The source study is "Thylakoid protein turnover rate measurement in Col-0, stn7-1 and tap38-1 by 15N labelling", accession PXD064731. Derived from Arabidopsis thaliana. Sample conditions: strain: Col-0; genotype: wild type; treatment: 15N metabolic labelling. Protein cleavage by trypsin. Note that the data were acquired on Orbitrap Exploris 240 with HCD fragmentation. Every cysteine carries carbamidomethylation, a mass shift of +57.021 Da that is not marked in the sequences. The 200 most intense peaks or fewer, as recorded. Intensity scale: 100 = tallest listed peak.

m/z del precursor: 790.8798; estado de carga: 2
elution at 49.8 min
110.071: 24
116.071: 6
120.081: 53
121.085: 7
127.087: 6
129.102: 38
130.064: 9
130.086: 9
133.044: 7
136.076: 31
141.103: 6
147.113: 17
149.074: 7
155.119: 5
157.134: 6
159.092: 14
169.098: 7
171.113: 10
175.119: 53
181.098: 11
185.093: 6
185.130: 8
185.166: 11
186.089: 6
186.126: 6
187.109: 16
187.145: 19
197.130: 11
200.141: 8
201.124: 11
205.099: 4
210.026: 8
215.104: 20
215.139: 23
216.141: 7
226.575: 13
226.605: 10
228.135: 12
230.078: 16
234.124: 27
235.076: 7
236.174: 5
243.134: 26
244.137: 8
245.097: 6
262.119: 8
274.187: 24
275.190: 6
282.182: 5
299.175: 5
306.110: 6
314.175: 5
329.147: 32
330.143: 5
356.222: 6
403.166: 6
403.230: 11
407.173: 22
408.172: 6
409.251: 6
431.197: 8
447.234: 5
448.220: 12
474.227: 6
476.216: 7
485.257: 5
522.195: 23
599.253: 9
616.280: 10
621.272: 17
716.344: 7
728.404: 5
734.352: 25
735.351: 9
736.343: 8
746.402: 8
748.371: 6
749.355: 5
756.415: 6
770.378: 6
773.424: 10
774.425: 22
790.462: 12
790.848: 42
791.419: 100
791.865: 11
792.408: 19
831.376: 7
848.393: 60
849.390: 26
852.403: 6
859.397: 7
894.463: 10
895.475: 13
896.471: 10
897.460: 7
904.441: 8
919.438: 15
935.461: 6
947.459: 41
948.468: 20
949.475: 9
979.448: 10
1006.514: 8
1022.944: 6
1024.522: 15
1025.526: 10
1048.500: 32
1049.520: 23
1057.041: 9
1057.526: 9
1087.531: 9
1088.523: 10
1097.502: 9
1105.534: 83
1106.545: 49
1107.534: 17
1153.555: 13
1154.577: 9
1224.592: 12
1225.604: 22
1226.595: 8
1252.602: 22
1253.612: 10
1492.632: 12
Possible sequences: no peptide assigned
Precursor neutral mass: 1579.745 Da